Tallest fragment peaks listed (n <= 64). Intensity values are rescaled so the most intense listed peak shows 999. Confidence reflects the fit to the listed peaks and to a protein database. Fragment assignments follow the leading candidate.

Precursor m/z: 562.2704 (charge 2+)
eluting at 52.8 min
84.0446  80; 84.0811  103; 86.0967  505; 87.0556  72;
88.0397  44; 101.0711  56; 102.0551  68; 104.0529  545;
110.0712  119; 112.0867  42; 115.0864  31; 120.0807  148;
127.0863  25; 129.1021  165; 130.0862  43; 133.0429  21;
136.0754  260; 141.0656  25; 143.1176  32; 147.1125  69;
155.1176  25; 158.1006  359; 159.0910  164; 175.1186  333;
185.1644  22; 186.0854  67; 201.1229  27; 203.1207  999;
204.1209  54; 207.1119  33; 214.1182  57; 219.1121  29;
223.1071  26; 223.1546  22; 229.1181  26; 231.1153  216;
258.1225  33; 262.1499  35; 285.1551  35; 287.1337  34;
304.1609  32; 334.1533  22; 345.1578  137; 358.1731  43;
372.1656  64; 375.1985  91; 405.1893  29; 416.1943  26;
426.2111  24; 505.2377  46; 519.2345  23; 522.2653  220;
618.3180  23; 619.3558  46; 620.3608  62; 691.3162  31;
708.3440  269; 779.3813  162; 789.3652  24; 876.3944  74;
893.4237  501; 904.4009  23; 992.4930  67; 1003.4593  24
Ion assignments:
* 84.0446 = immonium E-H2O
* 87.0556 = immonium N
* 102.0551 = immonium E
* 104.0529 = immonium M
* 112.0867 = immonium R-NH3
* 120.0807 = immonium F
* 159.0910 = immonium W
* 175.1186 = y1
* 186.0854 = internal-NA
* 203.1207 = a2
* 214.1182 = internal-VN
* 219.1121 = internal-FA
* 231.1153 = b2
* 258.1225 = internal-AW
* 285.1551 = internal-VNA
* 287.1337 = y2-NH3
* 304.1609 = y2
* 334.1533 = internal-WF
* 345.1578 = b3
* 358.1731 = y3-NH3
* 372.1656 = internal-NAW
* 375.1985 = y3
* 405.1893 = internal-AWF
* 416.1943 = b4
* 505.2377 = y4-NH3
* 519.2345 = internal-NAWF
* 522.2653 = y4
* 691.3162 = y5-NH3
* 708.3440 = y5
* 779.3813 = y6
* 876.3944 = y7-NH3
* 893.4237 = y7
* 992.4930 = y8
Possible sequences:
  MVNAWFAER, near certain
Intensity explained: 67%; Cleavages seen: 8 of 8; From protein: cGMP-specific 3',5'-cyclic phosphodiesterase (PDE5A, O76074); Residues: 53-61; Organism: Homo sapiens; Observed mass: 1122.526 Da

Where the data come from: This one is from Homo sapiens. Sample conditions: clinical group: rheumatoid arthritis; material: CD8+ T cells; treatment: tocilizumab; time: 4 months; method: LC-MS/MS Q Exactive. MS2 fragmentation method: HCD.